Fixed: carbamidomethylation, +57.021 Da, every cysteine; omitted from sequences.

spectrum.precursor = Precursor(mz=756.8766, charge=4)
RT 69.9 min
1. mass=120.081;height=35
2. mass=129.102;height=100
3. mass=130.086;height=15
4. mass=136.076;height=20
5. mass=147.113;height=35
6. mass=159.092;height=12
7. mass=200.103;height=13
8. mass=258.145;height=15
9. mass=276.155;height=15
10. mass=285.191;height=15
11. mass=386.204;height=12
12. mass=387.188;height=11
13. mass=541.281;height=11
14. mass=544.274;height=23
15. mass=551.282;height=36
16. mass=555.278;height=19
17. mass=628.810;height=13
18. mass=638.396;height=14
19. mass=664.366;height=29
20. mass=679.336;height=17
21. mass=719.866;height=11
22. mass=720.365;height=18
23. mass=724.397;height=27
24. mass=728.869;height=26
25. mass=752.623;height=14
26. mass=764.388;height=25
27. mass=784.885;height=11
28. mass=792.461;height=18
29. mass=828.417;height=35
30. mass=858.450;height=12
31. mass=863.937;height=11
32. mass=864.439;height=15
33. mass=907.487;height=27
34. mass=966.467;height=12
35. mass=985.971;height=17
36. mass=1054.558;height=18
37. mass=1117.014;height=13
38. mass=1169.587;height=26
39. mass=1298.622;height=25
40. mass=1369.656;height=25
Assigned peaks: {"y1 +K": 147.113, "y2 +E": 276.155, "y4 +FQ": 551.282, "y5 +L": 664.366, "y6 +K": 792.461, "y7 +D": 907.487, "y8 +F": 1054.558, "y9 +D": 1169.587, "y10 +E": 1298.622, "y11 +A": 1369.656, "y13^2 +AQ": 784.885, "b3 +KGV": 285.191, "b6 +SGD": 544.274, "b8 +WK": 858.450, "b10^2 +NH": 555.278, "b11^2 +F": 628.810, "b12^2 +T": 679.336, "b13^2 +V": 728.869, "b14^2 +A": 764.388, "b15^2 +Q": 828.417, "b16^2 +A": 863.937, "b18^2 +ED": 985.971, "b20^2 +FD": 1117.014, "y1-H2O": 129.102, "y1-NH3": 130.086, "y2-H2O": 258.145, "y3-H2O": 386.204, "y3-NH3": 387.188, "b13-H2O^2": 719.866, "p-NH3^4": 752.623, "internal AQ": 200.103, "imm F": 120.081, "imm W": 159.092, "b13-H2O^2 iso1": 720.365, "b16^2 iso1": 864.439}
Peptide matches:
1. KGVSGDWKNHFTVAQAEDFDKLFQEK (confidence 0.99)
Modified residues: none | Elemental formula: C137H202N36O42 | Theoretical neutral mass: 3023.4777 Da | Share of listed intensity explained: 90% | Cleavages seen: 18 of 25 | Protein: Sulfotransferase 2A1 (SULT2A1, Q06520) | Residues: 248-273 | Observed mass: 3023.477 Da | Order not shown by the fragments: K1-V3, S4-D6, W7-K8, N9-H10, F23-Q24

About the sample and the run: Sample: Homo sapiens. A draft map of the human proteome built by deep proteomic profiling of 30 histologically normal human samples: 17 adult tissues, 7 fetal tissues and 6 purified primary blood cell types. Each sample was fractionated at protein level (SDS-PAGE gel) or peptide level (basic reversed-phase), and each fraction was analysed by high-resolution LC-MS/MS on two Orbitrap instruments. The sample: clinical group: histologically normal; time: fetal; material: gut; extract: basic reversed-phase peptide fractionation; method: basic reversed-phase fractionation, LTQ Orbitrap Elite; fraction: 16. Cleaved with trypsin. Fragmented using HCD.